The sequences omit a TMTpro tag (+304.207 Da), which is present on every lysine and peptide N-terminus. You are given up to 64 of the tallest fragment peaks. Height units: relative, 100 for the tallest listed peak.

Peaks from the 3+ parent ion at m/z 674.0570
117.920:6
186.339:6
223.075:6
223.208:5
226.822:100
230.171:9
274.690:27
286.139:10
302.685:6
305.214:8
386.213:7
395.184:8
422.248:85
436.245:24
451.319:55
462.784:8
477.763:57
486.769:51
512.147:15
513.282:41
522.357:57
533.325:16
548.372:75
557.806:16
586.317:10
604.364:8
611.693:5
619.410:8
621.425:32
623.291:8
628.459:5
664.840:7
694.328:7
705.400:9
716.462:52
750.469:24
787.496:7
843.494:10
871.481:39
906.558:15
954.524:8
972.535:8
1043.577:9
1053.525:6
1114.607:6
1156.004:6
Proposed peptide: DIAD(-18.01)AVTAAGVEVAK - highly likely
Precursor error: -0.3 ppm
Intensity explained: 31%
Cleavages seen: 10 of 14
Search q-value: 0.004
Precursor neutral mass: 2019.149 Da
Residues the ladder does not order: D1-I2, D4-V6, G10-V11
Annotated peaks:
m/z 522.357: y(2)+
m/z 451.319: y(1)+
m/z 871.481: b(6)+
m/z 621.425: y(3)+
m/z 750.469: y(4)+
m/z 533.325: b(2)+
m/z 906.558: y(6)+
m/z 843.494: a(6)+
m/z 286.139: int GVE
m/z 1043.577: b(8)+
m/z 604.364: b(3)+
m/z 305.214: whole tag
m/z 972.535: b(7)+
m/z 954.524: b(7)-H2O+
m/z 1114.607: b(9)+

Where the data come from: The protease used was trypsin. The spectra were recorded on Orbitrap Fusion Lumos.